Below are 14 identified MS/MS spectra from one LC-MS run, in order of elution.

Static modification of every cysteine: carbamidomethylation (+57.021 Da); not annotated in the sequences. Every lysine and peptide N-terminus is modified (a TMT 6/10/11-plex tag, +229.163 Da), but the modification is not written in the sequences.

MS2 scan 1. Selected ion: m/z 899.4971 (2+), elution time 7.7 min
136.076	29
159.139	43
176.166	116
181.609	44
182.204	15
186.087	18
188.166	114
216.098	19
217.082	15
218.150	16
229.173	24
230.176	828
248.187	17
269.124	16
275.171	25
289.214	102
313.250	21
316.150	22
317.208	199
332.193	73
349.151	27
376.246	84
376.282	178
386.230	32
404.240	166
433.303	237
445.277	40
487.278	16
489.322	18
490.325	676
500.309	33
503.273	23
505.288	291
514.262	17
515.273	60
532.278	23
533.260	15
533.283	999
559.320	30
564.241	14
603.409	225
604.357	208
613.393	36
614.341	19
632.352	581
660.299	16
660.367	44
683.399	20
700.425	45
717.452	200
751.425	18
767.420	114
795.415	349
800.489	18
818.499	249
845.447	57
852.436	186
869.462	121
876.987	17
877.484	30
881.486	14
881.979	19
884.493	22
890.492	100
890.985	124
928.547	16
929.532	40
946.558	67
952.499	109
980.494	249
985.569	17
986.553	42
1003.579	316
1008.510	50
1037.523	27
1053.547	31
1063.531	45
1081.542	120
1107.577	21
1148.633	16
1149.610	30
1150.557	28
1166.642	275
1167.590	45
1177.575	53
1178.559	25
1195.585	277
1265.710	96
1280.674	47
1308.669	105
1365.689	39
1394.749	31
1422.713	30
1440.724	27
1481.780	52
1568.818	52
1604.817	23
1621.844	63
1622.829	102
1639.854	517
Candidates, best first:
#1 SSEVYGQTNIGGK 0.99
Modifications: only the fixed ones
Organism: Escherichia coli
Order not fixed by the main ion series: none
Interpreted peaks: 136.076: Imm-Y | 186.087: int(GQ) | 216.098: int(TN) | 217.082: int(SE) | 289.214: a1 | 316.150: int(SEV) | 317.208: b1 | 349.151: int(YGQ) | 376.246: a2 | 376.282: y1 | 386.230: b2-H2O | 404.240: b2 | 433.303: y2 | 490.325: y3 | 505.288: a3 | 515.273: b3-H2O | 533.283: b3 | 603.409: y4 | 604.357: a4 | 614.341: b4-H2O | 632.352: b4 | 700.425: y5-NH3 | 717.452: y5 | 767.420: a5 | 795.415: b5 | 800.489: y6-H2O | 818.499: y6 | 852.436: b6 | 890.492: prec-H2O^2 | 890.985: prec-NH3^2 | 928.547: y7-H2O | 929.532: y7-NH3 | 946.558: y7 | 952.499: a7 | 980.494: b7 | 985.569: y8-H2O | 986.553: y8-NH3 | 1003.579: y8 | 1053.547: a8 | 1063.531: b8-H2O | 1081.542: b8 | 1148.633: y9-H2O | 1149.610: y9-NH3 | 1166.642: y9 | 1167.590: a9 | 1177.575: b9-H2O | 1178.559: b9-NH3 | 1195.585: b9 | 1265.710: y10 | 1280.674: a10 | 1308.669: b10 | 1365.689: b11 | 1394.749: y11 | 1422.713: b12 | 1481.780: y12

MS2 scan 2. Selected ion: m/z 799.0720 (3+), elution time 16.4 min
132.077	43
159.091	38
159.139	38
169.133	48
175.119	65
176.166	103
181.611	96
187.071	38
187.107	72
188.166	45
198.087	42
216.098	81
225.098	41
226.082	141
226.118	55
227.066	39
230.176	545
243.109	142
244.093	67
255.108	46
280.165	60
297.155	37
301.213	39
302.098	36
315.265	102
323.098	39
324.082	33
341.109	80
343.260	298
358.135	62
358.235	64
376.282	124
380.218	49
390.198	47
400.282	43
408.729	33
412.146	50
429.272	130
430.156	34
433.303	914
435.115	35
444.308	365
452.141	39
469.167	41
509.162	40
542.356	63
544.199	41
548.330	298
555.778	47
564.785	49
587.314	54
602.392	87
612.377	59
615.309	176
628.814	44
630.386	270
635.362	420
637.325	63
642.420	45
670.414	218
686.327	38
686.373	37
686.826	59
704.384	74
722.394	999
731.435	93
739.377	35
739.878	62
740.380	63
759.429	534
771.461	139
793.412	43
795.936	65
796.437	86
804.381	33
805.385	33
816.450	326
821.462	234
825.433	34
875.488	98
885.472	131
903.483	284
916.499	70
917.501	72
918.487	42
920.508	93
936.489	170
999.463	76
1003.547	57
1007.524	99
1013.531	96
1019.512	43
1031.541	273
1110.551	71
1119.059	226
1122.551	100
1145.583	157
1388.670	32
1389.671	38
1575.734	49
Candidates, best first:
#1 ITWEGSQNQDADVSSDGK 0.99
Modifications: only the fixed ones
Organism: Escherichia coli
Order not fixed by the main ion series: none
Interpreted peaks: 159.091: Imm-W | 187.071: int(EG) | 187.107: int(VS) | 198.087: int(SQ-H2O) | 216.098: int(SQ) | 243.109: int(QN) | 244.093: int(QD) | 302.098: int(DAD) | 315.265: a1 | 343.260: b1 | 358.135: int(NQD) | 376.282: y1 | 433.303: y2 | 444.308: b2 | 548.330: y3 | 602.392: a3 | 612.377: b3-H2O | 630.386: b3 | 635.362: y4 | 704.384: y5-H2O | 722.394: y5 | 731.435: a4 | 759.429: b4 | 816.450: b5 | 821.462: y6 | 875.488: a6 | 885.472: b6-H2O | 903.483: b6 | 918.487: y7-H2O | 936.489: y7 | 1003.547: a7 | 1007.524: y8 | 1013.531: b7-H2O | 1031.541: b7 | 1122.551: y9 | 1145.583: b8 | 1388.670: b10 | 1389.671: b10 13C

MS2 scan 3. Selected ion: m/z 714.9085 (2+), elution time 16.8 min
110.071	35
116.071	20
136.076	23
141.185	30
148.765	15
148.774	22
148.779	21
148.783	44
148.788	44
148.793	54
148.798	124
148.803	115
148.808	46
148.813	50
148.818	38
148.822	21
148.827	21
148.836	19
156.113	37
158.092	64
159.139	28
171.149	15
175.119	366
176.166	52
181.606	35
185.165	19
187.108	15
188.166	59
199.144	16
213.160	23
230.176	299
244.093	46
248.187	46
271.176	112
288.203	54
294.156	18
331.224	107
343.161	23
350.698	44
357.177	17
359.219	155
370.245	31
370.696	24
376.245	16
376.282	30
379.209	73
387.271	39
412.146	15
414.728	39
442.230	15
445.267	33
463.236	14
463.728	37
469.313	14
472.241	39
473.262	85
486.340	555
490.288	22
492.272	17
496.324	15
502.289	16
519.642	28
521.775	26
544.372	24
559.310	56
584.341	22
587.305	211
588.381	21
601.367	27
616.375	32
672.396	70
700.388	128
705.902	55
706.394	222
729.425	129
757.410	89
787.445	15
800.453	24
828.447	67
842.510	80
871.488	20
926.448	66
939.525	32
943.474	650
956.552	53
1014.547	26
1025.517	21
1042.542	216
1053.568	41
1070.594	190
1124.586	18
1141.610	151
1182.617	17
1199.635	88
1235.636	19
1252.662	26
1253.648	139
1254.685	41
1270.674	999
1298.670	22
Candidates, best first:
#1 ENNLGADVVLR 0.99
Modifications: only the fixed ones
Organism: Escherichia coli
Order not fixed by the main ion series: none
Interpreted peaks: 158.092: y1-NH3 | 171.149: int(VV-CO) | 175.119: y1 | 185.165: int(VL-CO) | 199.144: int(VV) | 213.160: int(VL) | 244.093: int(GAD) | 271.176: y2-NH3 | 288.203: y2 | 331.224: a1 | 343.161: int(GADV) | 357.177: int(LGAD) | 359.219: b1 | 370.245: y3-NH3 | 387.271: y3 | 445.267: a2 | 469.313: y4-NH3 | 473.262: b2 | 486.340: y4 | 559.310: a3 | 584.341: y5-NH3 | 587.305: b3 | 601.367: y5 | 672.396: y6 | 700.388: b4 | 705.902: prec-H2O^2 | 706.394: prec-NH3^2 | 729.425: y7 | 757.410: b5 | 828.447: b6 | 842.510: y8 | 926.448: b7-NH3 | 939.525: y9-NH3 | 943.474: b7 | 956.552: y9 | 1014.547: a8 | 1025.517: b8-NH3 | 1042.542: b8 | 1053.568: y10-NH3 | 1070.594: y10 | 1124.586: b9-NH3 | 1141.610: b9 | 1254.685: b10

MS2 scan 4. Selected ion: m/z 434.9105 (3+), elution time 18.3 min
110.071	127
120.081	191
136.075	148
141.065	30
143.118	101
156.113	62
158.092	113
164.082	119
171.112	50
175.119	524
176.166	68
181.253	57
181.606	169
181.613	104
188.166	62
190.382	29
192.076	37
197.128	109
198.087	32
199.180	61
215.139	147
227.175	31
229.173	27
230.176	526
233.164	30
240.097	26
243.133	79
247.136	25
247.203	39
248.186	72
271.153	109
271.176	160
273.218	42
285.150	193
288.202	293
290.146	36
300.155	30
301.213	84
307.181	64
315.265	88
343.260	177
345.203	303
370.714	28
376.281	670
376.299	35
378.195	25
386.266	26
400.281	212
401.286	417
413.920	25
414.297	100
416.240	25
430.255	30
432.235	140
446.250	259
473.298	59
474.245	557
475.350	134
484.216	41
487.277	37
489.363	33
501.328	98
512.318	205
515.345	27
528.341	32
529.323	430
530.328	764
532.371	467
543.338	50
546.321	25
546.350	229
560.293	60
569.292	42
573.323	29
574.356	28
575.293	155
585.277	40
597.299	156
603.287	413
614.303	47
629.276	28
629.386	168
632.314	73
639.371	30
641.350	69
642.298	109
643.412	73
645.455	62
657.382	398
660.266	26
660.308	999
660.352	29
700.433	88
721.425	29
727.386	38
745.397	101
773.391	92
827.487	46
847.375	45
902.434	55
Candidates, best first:
#1 DEEGLEIIR 0.99
Modifications: only the fixed ones
Organism: Escherichia coli
Order not fixed by the main ion series: none
Interpreted peaks: 143.118: int(GL-CO) | 158.092: y1-NH3 | 171.112: int(GL) | 175.119: y1 | 199.180: int(II-CO) | 215.139: int(LE-CO) | 227.175: int(II) | 243.133: int(LE) | 271.176: y2-NH3 | 288.202: y2 | 300.155: int(EGL) | 345.203: b1 | 401.286: y3 | 446.250: a2 | 474.245: b2 | 512.318: y4-H2O | 530.328: y4 | 575.293: a3 | 585.277: b3-H2O | 603.287: b3 | 632.314: a4 | 642.298: b4-H2O | 643.412: y5 | 660.308: b4 | 700.433: y6 | 745.397: a5 | 773.391: b5 | 902.434: b6

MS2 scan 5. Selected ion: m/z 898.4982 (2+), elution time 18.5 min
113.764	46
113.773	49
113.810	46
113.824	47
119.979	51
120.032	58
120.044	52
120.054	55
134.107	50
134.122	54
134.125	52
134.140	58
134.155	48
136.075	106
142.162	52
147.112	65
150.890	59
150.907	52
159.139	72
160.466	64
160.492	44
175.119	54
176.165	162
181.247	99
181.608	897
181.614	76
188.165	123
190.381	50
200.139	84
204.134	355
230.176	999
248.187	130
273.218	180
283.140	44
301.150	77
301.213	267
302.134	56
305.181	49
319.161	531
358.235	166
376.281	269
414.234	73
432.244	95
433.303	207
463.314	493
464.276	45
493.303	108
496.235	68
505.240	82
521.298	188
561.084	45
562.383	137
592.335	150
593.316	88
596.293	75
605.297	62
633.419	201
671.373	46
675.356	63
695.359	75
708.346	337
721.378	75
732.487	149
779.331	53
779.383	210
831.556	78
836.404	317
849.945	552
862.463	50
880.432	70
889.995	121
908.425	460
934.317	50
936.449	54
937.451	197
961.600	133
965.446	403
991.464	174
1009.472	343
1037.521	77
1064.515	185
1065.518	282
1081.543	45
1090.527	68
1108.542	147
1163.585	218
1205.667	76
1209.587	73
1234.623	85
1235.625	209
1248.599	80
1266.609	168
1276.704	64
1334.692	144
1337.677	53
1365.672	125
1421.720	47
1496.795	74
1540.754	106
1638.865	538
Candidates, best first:
#1 AGYAEDEVVAVSK 0.99
Modifications: only the fixed ones
Organism: Escherichia coli
Order not fixed by the main ion series: none
Interpreted peaks: 136.075: Imm-Y | 273.218: a1 | 301.213: b1 | 358.235: b2 | 376.281: y1 | 463.314: y2 | 493.303: a3 | 521.298: b3 | 562.383: y3 | 592.335: b4 | 633.419: y4 | 721.378: b5 | 732.487: y5 | 831.556: y6 | 836.404: b6 | 889.995: prec-NH3^2 | 937.451: a7 | 965.446: b7 | 1064.515: b8 | 1163.585: b9 | 1234.623: b10

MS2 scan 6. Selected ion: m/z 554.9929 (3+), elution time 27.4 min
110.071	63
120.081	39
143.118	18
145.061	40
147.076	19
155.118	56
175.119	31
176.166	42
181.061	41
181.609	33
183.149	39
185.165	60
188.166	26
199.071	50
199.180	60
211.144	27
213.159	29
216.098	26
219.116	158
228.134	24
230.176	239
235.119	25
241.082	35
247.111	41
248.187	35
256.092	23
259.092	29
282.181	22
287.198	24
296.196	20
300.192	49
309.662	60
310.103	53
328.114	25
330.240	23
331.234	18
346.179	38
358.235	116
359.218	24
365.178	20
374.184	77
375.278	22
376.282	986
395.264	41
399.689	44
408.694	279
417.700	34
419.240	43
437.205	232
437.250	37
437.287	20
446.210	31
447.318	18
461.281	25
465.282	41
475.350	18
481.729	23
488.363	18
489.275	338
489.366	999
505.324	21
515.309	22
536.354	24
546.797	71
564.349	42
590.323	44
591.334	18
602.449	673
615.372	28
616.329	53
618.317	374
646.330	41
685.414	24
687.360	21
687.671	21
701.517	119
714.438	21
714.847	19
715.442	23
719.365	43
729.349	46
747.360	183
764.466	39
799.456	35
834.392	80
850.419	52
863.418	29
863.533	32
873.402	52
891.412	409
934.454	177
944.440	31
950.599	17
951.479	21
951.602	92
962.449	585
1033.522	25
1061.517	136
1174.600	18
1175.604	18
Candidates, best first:
#1 GAMEESGAVLIK 0.99
Modifications: only the fixed ones
Organism: Escherichia coli
Order not fixed by the main ion series: none
Interpreted peaks: 145.061: int(SG) | 185.165: int(VL-CO) | 213.159: int(VL) | 216.098: int(SGA) | 228.134: int(GAV) | 241.082: int(EE-H2O) | 259.092: int(EE) | 287.198: b1 | 330.240: a2 | 358.235: b2 | 376.282: y1 | 461.281: a3 | 489.275: b3 | 489.366: y2 | 590.323: a4 | 602.449: y3 | 618.317: b4 | 701.517: y4 | 719.365: a5 | 729.349: b5-H2O | 747.360: b5 | 834.392: b6 | 863.418: a7 | 873.402: b7-H2O | 891.412: b7 | 934.454: a8 | 944.440: b8-H2O | 962.449: b8 | 1033.522: a9 | 1061.517: b9 | 1174.600: b10 | 1175.604: b10 13C

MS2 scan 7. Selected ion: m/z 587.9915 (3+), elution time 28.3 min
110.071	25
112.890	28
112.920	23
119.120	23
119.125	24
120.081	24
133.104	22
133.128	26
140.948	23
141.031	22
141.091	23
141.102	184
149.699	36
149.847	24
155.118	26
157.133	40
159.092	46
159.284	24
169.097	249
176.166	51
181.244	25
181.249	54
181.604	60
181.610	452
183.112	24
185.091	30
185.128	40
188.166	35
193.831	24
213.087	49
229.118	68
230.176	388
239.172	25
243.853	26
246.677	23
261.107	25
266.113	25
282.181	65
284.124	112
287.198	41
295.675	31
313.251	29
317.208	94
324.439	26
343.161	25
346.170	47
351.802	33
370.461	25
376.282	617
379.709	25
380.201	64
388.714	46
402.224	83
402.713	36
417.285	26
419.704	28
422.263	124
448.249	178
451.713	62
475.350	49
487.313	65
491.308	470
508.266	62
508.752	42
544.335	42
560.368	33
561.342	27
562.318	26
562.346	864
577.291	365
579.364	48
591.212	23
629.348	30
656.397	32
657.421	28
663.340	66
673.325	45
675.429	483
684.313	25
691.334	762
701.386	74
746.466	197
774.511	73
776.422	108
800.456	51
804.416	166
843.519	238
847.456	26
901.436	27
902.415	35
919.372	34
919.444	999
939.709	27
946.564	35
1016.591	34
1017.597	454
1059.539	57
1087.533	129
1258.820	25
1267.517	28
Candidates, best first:
#1 SMENIDPALADK 0.99
Modifications: only the fixed ones
Organism: Escherichia coli
Order not fixed by the main ion series: none
Interpreted peaks: 141.102: int(PA-CO) | 157.133: int(AL-CO) | 169.097: int(PA) | 185.091: int(DP-CO) | 185.128: int(AL) | 213.087: int(DP) | 229.118: int(ID) | 282.181: int(PAL) | 284.124: int(DPA) | 317.208: b1 | 343.161: int(NID) | 376.282: y1 | 422.263: y6^2 | 448.249: b2 | 491.308: y2 | 544.335: y3-H2O | 562.346: y3 | 577.291: b3 | 657.421: y4-H2O | 663.340: a4 | 673.325: b4-H2O | 675.429: y4 | 691.334: b4 | 746.466: y5 | 776.422: a5 | 804.416: b5 | 843.519: y6 | 901.436: b6-H2O | 902.415: b6-NH3 | 919.444: b6 | 1059.539: a8 | 1087.533: b8

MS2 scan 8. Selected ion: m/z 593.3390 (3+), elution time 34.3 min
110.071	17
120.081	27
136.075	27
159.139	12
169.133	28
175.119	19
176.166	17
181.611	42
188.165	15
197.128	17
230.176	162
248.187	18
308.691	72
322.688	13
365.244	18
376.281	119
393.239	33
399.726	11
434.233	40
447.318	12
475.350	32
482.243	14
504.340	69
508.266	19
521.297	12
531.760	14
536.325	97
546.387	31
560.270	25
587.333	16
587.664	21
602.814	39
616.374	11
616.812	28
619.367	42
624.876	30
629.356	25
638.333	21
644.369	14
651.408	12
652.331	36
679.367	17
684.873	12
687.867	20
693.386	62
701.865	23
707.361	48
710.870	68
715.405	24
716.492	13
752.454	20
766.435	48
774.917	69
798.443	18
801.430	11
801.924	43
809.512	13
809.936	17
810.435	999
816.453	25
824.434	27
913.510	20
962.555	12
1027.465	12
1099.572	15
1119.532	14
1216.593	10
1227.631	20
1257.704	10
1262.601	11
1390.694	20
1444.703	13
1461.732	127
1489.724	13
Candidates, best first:
#1 GM[Oxidation]PIATPVFDGAK 0.99
Modifications: oxidation on M2
Organism: Escherichia coli
Order not fixed by the main ion series: G1-M2, P3-I4
Interpreted peaks: 120.081: Imm-F | 376.281: y1 | 434.233: b2 | 447.318: y2 | 504.340: y3 | 587.333: prec-H2O^3 | 587.664: prec-NH3^3 | 616.374: a4 | 619.367: y4 | 644.369: b4 | 651.408: b5-CH4SO | 715.405: b5 | 752.454: b6-CH4SO | 766.435: y5 | 798.443: b6-H2O | 816.453: b6 | 913.510: b7 | 962.555: y7

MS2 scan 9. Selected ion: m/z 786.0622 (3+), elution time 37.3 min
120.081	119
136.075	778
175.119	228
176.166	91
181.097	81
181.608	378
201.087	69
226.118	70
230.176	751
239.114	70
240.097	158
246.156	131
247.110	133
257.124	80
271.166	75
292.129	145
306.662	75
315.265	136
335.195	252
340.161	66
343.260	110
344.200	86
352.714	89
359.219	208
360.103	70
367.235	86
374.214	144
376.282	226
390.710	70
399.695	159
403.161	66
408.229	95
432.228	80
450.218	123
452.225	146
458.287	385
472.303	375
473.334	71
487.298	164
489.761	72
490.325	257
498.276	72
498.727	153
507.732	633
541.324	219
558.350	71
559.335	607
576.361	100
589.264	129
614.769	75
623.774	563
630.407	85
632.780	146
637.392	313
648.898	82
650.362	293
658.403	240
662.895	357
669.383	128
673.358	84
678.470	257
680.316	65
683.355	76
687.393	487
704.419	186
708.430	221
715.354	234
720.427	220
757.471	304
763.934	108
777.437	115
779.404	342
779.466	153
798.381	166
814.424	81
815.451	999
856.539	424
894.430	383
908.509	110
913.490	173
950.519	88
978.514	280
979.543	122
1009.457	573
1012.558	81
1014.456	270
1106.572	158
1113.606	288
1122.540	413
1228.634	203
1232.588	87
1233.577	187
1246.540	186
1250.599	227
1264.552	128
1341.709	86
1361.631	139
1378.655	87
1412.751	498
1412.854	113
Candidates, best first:
#1 ELSQQYQQLDDEYLQAR 0.99
Modifications: only the fixed ones
Organism: Escherichia coli
Order not fixed by the main ion series: E1-Q4
Interpreted peaks: 136.075: Imm-Y | 175.119: y1 | 246.156: y2 | 360.103: int(DDE) | 374.214: y3 | 487.298: y4 | 650.362: y5 | 669.383: b4-H2O | 687.393: b4 | 779.404: y6 | 815.451: b5 | 894.430: y7 | 950.519: a6 | 978.514: b6 | 1009.457: y8 | 1106.572: b7 | 1122.540: y9 | 1232.588: y10-H2O | 1233.577: y10-NH3 | 1250.599: y10 | 1361.631: y11-NH3 | 1378.655: y11

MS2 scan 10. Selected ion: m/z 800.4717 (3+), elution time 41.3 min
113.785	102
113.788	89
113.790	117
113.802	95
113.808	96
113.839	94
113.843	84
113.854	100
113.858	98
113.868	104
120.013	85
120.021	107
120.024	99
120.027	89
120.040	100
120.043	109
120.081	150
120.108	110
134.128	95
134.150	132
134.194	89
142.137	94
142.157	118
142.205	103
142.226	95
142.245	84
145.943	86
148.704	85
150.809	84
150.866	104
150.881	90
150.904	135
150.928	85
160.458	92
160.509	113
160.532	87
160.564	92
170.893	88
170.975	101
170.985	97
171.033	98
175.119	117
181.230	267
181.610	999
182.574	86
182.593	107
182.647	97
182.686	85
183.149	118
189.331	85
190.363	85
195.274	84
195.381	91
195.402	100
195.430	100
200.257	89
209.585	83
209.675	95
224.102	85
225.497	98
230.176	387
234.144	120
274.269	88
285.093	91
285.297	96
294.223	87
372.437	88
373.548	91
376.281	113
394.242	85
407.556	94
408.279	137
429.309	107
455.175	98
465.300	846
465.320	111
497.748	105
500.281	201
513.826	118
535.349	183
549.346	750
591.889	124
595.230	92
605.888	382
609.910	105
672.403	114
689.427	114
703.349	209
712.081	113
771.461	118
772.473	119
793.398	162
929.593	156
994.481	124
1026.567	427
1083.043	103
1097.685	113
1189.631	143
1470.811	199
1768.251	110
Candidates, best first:
#1 KQVDPAIYPLIGTQGQGR 0.90
Modifications: only the fixed ones
Organism: Escherichia coli
Order not fixed by the main ion series: Q2-D4, P9-I11, G12-G17
Interpreted peaks: 175.119: y1 | 294.223: b1^2 | 465.300: b4^2 | 513.826: b5^2 | 549.346: b6^2 | 605.888: b7^2 | 703.349: y7 | 929.593: b4 | 1026.567: y10 | 1097.685: b6 | 1189.631: y11 | 1470.811: y14

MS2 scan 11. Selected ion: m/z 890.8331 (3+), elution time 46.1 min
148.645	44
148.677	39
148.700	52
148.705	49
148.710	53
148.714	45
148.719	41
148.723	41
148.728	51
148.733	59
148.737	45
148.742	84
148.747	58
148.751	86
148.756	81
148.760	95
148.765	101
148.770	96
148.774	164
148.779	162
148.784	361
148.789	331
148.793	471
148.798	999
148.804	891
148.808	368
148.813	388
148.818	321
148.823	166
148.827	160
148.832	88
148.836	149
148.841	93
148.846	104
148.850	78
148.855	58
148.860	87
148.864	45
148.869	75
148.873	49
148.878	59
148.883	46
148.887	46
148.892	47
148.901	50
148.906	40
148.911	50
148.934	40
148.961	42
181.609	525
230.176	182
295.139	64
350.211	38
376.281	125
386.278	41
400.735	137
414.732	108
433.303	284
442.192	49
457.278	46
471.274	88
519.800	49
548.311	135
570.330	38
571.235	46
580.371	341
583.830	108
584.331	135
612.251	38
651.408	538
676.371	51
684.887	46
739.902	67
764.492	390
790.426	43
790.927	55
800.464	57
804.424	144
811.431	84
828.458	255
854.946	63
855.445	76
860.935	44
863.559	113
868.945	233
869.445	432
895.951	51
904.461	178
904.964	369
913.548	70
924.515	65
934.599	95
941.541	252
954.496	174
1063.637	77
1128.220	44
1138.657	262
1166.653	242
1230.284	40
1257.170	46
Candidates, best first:
#1 RQANELPGAPSQEEAVIAFGK 0.99
Modifications: only the fixed ones
Organism: Escherichia coli
Order not fixed by the main ion series: R1-N4, P10-Q12
Interpreted peaks: 350.211: b4^2 | 376.281: y1 | 414.732: b5^2 | 433.303: y2 | 442.192: int(PSQE) | 471.274: b6^2 | 519.800: b7^2 | 548.311: b8^2 | 571.235: int(PSQEE) | 580.371: y3 | 583.830: b9^2 | 584.331: b9^2 13C | 651.408: y4 | 739.902: b12^2 | 764.492: y5 | 800.464: a5 | 804.424: b13^2 | 811.431: b5-NH3 | 828.458: b5 | 863.559: y6 | 868.945: b14^2 | 869.445: b14^2 13C | 895.951: b15-NH3^2 | 904.461: b15^2 | 904.964: b15^2 13C | 913.548: a6 | 924.515: b6-NH3 | 934.599: y7 | 941.541: b6 | 1063.637: y8 | 1138.657: a9 | 1166.653: b9

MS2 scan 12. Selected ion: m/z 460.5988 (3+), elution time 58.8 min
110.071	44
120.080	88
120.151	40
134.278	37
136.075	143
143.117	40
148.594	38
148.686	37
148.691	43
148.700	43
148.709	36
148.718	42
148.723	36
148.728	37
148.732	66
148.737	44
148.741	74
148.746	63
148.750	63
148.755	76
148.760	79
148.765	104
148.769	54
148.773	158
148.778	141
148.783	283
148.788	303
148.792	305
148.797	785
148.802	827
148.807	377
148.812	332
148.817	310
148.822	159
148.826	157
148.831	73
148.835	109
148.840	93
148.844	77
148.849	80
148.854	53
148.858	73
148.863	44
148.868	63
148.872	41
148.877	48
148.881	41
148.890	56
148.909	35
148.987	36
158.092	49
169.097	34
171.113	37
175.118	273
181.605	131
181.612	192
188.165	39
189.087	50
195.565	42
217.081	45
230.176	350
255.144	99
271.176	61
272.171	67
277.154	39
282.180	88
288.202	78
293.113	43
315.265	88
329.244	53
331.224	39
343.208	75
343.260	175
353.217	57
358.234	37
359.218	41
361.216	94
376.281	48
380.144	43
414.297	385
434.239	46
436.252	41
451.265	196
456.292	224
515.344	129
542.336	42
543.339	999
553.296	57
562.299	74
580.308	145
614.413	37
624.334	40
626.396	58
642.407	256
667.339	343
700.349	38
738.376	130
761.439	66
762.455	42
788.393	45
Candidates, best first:
#1 LAEVASEYLR 0.99
Modifications: only the fixed ones
Organism: Escherichia coli
Order not fixed by the main ion series: L1-V4
Interpreted peaks: 136.075: Imm-Y | 158.092: y1-NH3 | 175.118: y1 | 271.176: y2-NH3 | 288.202: y2 | 380.144: int(SEY) | 434.239: y3-NH3 | 451.265: y3 | 562.299: y4-H2O | 580.308: y4 | 642.407: b4 | 667.339: y5 | 738.376: y6

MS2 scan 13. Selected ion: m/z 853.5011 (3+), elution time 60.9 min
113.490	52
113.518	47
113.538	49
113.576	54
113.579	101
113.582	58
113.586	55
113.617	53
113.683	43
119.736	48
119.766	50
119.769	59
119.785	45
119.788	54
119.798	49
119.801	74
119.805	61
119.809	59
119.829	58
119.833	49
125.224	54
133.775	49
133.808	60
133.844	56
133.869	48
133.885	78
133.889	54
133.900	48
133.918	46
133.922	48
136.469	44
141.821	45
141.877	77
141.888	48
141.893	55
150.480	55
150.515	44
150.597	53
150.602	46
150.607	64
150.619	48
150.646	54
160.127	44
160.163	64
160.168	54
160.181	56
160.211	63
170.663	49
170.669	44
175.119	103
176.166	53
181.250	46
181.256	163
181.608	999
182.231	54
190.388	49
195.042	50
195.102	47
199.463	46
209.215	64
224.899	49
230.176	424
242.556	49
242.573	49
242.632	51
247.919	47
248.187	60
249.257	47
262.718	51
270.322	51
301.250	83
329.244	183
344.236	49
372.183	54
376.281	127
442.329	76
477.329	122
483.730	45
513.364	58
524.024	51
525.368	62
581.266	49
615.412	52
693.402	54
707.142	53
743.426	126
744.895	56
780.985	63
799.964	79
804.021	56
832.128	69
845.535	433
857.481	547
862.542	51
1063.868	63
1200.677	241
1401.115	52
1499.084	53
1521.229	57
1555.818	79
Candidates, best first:
#1 VLAEGNADEKLDPASLTK 0.90
Modifications: only the fixed ones
Organism: Escherichia coli
Order not fixed by the main ion series: E4-K10, P13-L16
Interpreted peaks: 301.250: a1 | 329.244: b1 | 376.281: y1 | 442.329: b2 | 477.329: y2 | 513.364: b3 | 743.426: b10^2 | 799.964: b11^2 | 845.535: y6 | 857.481: b12^2

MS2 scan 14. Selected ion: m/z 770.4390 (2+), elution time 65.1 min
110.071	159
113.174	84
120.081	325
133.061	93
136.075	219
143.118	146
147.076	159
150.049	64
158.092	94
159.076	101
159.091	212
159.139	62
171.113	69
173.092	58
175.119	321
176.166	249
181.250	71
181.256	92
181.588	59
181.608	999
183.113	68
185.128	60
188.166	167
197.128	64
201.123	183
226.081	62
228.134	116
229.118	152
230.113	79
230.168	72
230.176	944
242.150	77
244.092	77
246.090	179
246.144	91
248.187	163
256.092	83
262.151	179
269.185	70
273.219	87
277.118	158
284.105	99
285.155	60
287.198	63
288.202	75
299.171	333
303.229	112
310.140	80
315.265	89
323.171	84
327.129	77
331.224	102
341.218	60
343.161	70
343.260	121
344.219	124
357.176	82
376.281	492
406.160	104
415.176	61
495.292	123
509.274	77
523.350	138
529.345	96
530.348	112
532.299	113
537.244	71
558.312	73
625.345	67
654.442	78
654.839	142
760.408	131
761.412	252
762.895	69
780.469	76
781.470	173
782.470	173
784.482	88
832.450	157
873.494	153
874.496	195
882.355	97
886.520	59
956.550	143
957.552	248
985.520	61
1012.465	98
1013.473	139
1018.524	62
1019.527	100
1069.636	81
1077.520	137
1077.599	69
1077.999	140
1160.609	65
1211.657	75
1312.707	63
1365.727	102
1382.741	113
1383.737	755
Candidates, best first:
#1 TGGSLDAWFK 0.90
Modifications: only the fixed ones
Organism: Escherichia coli
Order not fixed by the main ion series: G2-S4, L5-D6, A7-W8
Interpreted peaks: 120.081: Imm-F | 159.091: Imm-W | 303.229: a1 | 331.224: b1 | 376.281: y1 | 523.350: y2 | 532.299: b4 | 760.408: b6 | 780.469: y4 | 1077.599: y7-H2O

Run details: Organism(s): Escherichia coli. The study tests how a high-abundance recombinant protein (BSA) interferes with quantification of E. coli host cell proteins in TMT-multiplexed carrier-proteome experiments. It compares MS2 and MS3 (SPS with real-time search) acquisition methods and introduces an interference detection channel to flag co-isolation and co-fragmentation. Sample conditions: strain: DH5-alpha; material: cell lysate digest; medium: LB broth. Protease: trypsin. Instrument: Orbitrap Fusion, HCD.